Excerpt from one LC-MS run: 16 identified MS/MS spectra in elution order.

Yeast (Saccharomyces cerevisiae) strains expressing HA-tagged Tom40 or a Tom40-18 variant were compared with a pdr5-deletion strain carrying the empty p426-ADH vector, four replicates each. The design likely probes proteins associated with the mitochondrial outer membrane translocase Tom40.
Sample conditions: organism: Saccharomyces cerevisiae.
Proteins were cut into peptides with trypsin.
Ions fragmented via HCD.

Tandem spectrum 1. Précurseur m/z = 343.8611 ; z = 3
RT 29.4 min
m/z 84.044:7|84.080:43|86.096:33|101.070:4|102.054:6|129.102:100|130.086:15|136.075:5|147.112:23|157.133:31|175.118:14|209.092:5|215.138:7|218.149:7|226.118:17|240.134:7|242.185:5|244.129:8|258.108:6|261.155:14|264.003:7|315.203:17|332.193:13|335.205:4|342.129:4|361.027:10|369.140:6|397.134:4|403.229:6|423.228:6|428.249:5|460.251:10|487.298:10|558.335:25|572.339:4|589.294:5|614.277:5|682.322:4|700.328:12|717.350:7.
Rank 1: ALKQEGAANK - confident
Annotation:
84.044 E-H2O immonium
84.080 K-NH3 immonium
86.096 L/I immonium
101.070 Q immonium
102.054 E immonium
129.102 y1-H2O
130.086 y1-NH3
147.112 y1
157.133 a2
244.129 y2-NH3
258.108 int EGA
261.155 y2
332.193 y3
403.229 y4
423.228 y8²⁺
460.251 y5
589.294 y6
700.328 y7-NH3
717.350 y7

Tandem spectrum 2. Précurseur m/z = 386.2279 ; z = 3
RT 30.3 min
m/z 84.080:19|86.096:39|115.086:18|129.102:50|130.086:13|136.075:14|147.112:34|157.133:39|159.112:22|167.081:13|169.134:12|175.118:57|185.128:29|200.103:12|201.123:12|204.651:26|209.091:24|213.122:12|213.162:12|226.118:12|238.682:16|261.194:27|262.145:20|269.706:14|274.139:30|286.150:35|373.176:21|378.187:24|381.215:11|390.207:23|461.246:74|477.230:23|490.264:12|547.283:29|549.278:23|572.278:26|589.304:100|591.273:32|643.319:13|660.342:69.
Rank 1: KKPVLNSQDK - confident
Annotation:
84.080 K-NH3 immonium
86.096 L/I immonium
129.102 b2²⁺
130.086 y1-NH3
147.112 y1
262.145 y2
373.176 y3-NH3
477.230 y4
591.273 y5

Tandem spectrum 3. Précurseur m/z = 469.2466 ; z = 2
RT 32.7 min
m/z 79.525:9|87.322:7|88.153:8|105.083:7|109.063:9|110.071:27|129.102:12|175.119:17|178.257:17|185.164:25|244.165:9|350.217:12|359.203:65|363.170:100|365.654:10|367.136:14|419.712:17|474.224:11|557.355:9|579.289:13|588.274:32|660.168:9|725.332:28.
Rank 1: VLHNDPSR - confident
Annotation:
110.071 H immonium
175.119 y1
185.164 a2
350.217 b3
359.203 y3
363.170 y6²⁺
367.136 int HND
419.712 y7²⁺
579.289 b5
588.274 y5
725.332 y6

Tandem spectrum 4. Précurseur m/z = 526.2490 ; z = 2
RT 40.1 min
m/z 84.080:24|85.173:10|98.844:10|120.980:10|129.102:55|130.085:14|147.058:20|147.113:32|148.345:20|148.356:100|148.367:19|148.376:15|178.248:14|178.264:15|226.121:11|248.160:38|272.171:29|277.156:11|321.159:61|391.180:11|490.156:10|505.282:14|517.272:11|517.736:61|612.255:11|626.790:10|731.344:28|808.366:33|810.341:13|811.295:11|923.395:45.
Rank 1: KDC[+71.0371]EAIC[+71.0371]K - probable
Annotation:
84.080 K-NH3 immonium
129.102 y1-H2O
130.085 y1-NH3
147.113 y1
226.121 b2-H2O
321.159 y2
505.282 y4
517.736 parent-NH3²⁺
731.344 b6
808.366 y6
923.395 y7

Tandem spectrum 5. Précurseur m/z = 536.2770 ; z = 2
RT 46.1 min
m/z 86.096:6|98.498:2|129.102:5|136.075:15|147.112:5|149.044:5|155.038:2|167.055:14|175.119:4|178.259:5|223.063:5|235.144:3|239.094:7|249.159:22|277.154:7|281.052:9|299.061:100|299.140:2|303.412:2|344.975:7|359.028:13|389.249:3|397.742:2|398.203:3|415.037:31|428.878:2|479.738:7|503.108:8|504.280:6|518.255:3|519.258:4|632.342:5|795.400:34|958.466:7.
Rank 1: LYYQDNKK - confident
Annotation:
86.096 L/I immonium
129.102 y1-H2O
136.075 Y immonium
147.112 y1
249.159 a2
277.154 b2
389.249 y3
398.203 y6²⁺
479.738 y7²⁺
504.280 y4
632.342 y5
795.400 y6
958.466 y7

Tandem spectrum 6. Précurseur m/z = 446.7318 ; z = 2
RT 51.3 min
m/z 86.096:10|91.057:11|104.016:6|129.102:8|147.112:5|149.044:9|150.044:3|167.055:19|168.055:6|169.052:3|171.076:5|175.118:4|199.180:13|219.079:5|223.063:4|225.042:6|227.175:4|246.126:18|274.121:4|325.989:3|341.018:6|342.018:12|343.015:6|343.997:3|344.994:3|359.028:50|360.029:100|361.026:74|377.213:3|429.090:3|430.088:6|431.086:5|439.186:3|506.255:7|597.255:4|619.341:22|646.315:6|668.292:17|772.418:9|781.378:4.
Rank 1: C[+71.0371]VIETTR - probable
Annotation:
86.096 L/I immonium
175.118 y1
246.126 a2
274.121 b2
377.213 y3
506.255 y4
619.341 y5

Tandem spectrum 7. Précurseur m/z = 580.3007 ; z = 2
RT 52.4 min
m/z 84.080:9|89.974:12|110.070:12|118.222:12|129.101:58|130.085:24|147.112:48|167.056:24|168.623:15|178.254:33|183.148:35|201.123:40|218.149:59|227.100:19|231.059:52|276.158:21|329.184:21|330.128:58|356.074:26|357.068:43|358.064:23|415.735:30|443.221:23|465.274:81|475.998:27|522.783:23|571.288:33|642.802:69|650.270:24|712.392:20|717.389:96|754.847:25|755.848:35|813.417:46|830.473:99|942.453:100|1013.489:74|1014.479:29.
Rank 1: DDVIVRDEAK - confident
Annotation:
84.080 K-NH3 immonium
129.101 y1-H2O
130.085 y1-NH3
147.112 y1
201.123 y2-NH3
218.149 y2
231.059 b2
329.184 y3-H2O
330.128 b3
415.735 y7²⁺
443.221 b4
465.274 y8²⁺
522.783 y9²⁺
571.288 parent-H2O²⁺
717.389 y6
813.417 b7
830.473 y7
942.453 b8
1013.489 b9

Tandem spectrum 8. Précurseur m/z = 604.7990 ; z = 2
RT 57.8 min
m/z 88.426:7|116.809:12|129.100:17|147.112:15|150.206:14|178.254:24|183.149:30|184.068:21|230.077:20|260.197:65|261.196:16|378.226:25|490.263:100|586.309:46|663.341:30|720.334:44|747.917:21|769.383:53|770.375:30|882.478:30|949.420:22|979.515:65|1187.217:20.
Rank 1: NDPLGAHEDIK - confident
Annotation:
147.112 y1
230.077 b2
260.197 y2
490.263 y9²⁺
769.383 y7
979.515 y9

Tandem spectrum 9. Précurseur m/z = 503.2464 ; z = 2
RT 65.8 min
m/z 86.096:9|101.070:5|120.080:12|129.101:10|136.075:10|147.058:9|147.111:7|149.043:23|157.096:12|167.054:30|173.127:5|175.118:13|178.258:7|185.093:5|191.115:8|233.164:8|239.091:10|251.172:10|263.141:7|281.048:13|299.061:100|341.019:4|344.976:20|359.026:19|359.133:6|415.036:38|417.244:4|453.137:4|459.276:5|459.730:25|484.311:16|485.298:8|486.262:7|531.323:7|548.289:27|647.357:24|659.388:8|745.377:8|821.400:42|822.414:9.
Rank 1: SPC[+71.0371]VMIER - probable
Annotation:
86.096 L/I immonium
157.096 a2
175.118 y1
185.093 b2
359.133 b3
417.244 y3
459.730 y7²⁺
548.289 y4
647.357 y5
821.400 y6

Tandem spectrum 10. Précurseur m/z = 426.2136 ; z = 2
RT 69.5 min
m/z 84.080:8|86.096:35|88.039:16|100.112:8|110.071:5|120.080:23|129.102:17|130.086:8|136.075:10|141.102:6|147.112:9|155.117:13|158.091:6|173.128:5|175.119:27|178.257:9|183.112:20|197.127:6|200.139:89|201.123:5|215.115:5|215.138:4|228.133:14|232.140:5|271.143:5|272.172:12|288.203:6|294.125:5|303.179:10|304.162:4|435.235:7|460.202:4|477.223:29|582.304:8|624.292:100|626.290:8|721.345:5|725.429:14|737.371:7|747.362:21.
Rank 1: NIFC[+71.0371]AGR - probable
Annotation:
86.096 L/I immonium
120.080 F immonium
158.091 y1-NH3
175.119 y1
200.139 a2
215.115 y2-NH3
228.133 b2
232.140 y2
303.179 y3
460.202 y4-NH3
477.223 y4
624.292 y5
737.371 y6

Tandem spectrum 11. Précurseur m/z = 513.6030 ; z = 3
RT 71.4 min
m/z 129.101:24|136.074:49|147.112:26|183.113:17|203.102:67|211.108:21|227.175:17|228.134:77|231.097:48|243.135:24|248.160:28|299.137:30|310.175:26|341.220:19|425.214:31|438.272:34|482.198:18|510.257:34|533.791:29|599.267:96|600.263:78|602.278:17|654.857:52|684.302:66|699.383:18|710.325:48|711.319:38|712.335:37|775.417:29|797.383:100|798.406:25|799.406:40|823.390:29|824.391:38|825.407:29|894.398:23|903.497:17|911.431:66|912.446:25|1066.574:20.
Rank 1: TELEYKDDALITK - confident
Annotation:
129.101 y1-H2O
136.074 Y immonium
147.112 y1
203.102 a2
231.097 b2
248.160 y2
533.791 y9²⁺
654.857 y11²⁺
775.417 y7
1066.574 y9

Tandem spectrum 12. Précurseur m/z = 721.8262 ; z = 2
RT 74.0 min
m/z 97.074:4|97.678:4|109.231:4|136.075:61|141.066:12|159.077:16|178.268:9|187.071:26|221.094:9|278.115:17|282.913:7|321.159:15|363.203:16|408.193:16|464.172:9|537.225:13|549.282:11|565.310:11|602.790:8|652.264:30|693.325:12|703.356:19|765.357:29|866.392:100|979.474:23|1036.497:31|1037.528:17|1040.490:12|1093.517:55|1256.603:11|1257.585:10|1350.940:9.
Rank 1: GEYGGITLDESC[+71.0371]K - probable
Annotation:
136.075 Y immonium
159.077 a2
187.071 b2
221.094 int YG
278.115 int YGG
321.159 y2
408.193 y3
464.172 b5
537.225 y4
652.264 y5
693.325 y12²⁺
765.357 y6
866.392 y7
979.474 y8
1036.497 y9
1093.517 y10
1256.603 y11

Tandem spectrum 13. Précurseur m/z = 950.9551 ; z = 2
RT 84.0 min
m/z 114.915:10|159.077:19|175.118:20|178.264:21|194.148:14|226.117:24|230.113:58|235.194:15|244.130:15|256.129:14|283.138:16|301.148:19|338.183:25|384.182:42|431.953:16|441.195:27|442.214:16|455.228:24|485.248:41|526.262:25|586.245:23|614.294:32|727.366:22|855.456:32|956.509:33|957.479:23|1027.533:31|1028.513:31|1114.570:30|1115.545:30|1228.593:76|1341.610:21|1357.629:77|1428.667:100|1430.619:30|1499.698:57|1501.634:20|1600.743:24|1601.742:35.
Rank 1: TGAATAAENSATQLEFYR - confident
Annotation:
159.077 b2
175.118 y1
226.117 int AAT-H2O
230.113 b3
244.130 int AAT
283.138 b4-H2O
301.148 b4
338.183 y2
384.182 b5-H2O
455.228 b6-H2O
485.248 y3
526.262 b7-H2O
614.294 y4
727.366 y5
1027.533 y8
1114.570 y9
1228.593 y10
1357.629 y11
1428.667 y12
1499.698 y13
1600.743 y14
1601.742 y14 iso1

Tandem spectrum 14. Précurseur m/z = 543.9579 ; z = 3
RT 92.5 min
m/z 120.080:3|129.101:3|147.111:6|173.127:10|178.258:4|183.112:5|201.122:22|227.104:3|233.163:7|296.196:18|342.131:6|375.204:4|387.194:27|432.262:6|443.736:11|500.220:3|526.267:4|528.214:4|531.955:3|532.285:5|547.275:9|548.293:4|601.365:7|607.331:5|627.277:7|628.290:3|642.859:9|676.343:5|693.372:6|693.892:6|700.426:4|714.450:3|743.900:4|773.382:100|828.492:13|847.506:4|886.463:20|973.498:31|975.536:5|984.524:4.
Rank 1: (ac)-TTTATQHFAQLLQK - probable
Annotation:
120.080 F immonium
129.101 y1-H2O
147.111 y1
227.104 b2-H2O
548.293 y9-NH3²⁺
607.331 y10²⁺
628.290 b6-H2O
642.859 y11²⁺
693.372 y12²⁺
700.426 y6
743.900 y13²⁺
847.506 y7

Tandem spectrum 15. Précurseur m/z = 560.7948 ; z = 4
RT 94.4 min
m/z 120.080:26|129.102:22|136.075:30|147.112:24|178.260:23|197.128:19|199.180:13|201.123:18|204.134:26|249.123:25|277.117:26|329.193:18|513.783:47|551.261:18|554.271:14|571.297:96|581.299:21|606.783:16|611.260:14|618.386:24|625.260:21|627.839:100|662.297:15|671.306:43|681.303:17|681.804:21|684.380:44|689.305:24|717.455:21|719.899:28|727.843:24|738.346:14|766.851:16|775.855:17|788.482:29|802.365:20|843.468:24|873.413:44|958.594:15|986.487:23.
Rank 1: TTFHDSLALLDNFHSLRPR - probable
Annotation:
120.080 F immonium
513.783 y8²⁺
571.297 y9²⁺
627.839 y10²⁺
684.380 y11²⁺
719.899 y12²⁺
873.413 b8
986.487 b9

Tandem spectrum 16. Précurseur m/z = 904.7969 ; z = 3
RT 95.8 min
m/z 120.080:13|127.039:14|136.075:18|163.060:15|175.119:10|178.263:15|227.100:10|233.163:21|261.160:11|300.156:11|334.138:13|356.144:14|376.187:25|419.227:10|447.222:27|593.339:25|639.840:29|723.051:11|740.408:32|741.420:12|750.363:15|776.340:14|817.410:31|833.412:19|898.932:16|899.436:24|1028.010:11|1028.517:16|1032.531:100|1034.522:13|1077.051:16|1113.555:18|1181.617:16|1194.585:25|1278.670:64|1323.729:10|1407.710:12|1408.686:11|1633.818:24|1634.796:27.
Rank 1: LFDAIVTGVYPEEPPLGGGSSTSYKK - probable
Annotation:
120.080 F immonium
136.075 Y immonium
233.163 a2
261.160 b2
300.156 int DAI
334.138 int FDA
356.144 int PEE
376.187 b3
419.227 a4
447.222 b4
639.840 y13²⁺
817.410 y16²⁺
898.932 y17²⁺
899.436 y17²⁺ iso1
1077.051 y21²⁺
1181.617 y12
1278.670 y13
1407.710 y14
1633.818 y16